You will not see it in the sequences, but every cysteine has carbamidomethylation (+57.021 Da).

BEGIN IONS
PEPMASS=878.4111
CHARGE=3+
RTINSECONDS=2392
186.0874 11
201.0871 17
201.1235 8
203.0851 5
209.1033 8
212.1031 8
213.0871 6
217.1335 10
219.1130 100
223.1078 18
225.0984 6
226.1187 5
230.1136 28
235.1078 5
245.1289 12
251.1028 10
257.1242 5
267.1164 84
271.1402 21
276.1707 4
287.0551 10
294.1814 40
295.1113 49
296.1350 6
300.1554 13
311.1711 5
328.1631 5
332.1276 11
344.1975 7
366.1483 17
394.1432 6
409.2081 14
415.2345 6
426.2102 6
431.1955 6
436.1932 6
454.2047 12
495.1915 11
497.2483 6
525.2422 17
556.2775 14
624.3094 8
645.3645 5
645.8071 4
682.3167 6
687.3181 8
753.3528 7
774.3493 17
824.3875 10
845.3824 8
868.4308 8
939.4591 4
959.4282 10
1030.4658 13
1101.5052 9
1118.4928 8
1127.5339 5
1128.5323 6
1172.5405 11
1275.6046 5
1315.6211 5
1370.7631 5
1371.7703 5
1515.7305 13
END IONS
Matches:
1. YMAEVASASHAPFVAAANASMFDFK, 0.99
Mods: none; Chemical formula: C119H173N29O35S2; Monoisotopic mass: 2632.2090 Da; Matched intensity: 53%; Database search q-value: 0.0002; Protein match: Type VI secretion system contractile sheath large subunit (tssC, A0AAW4AG65); Organism: Vibrio anguillarum; Precursor neutral mass: 2632.211 Da; Order taken from the database: Y1-M2, V5-A11, P12-V14, F24-K25
Identified fragments:
| m/z | ion |
|---|---|
| 294.1814 | y2 |
| 409.2081 | y3 |
| 556.2775 | y4 |
| 687.3181 | y5 |
| 774.3493 | y6 |
| 845.3824 | y7 |
| 959.4282 | y8 |
| 1030.4658 | y9 |
| 1101.5052 | y10 |
| 1172.5405 | y11 |
| 1515.7305 | y14 |
| 295.1113 | b2 |
| 366.1483 | b3 |
| 495.1915 | b4 |
| 1118.4928 | b11 |
| 276.1707 | y2-H2O |
| 267.1164 | a2 |
| 212.1031 | internal-ASA-H2O |
| 230.1136 | internal-ASA |
| 257.1242 | internal-AAN |
| 296.1350 | internal-ASH |
| 300.1554 | internal-AEV |
| 328.1631 | internal-AAAN |
| 332.1276 | internal-MAE |
| 344.1975 | internal-PFV |
| 394.1432 | internal-MFD |
| 415.2345 | internal-APFV |
| 431.1955 | internal-MAEV |

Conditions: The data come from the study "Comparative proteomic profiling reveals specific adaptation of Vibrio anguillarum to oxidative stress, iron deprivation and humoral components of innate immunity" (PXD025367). Species sampled: Vibrio anguillarum. The proteins had been digested by trypsin. MS/MS on Q Exactive, fragmentation by HCD.